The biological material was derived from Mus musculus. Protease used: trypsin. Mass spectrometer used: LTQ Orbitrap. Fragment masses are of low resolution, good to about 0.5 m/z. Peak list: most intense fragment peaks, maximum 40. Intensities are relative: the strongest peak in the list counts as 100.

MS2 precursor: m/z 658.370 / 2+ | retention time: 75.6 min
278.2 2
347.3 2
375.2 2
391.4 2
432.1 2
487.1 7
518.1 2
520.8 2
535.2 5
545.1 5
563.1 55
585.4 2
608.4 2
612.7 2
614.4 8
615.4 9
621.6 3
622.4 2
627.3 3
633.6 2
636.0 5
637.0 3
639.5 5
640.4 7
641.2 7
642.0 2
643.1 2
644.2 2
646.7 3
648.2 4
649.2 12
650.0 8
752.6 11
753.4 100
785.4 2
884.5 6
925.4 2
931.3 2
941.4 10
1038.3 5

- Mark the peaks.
  278.2,y2
391.4,y3
753.4,y7
884.5,y8
941.4,y9
432.1,b5
563.1,b6
925.4,b10
1038.3,b11
545.1,b6-H2O
535.2,a6
649.2,prec-H2O++

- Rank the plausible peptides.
  1. AGFVGMPPPALPR[Label:13C(6)] (almost certain, 99%)

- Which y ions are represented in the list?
  y2, y3, y7, y8 and y9.

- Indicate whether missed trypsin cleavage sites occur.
  Missed cleavages: none.

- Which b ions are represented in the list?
  b5, b6, b10 and b11.

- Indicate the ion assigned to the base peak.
  The peak at m/z 753.4 is assigned to y7, which represents the last 7 residues (PPPALPR), charge 1+.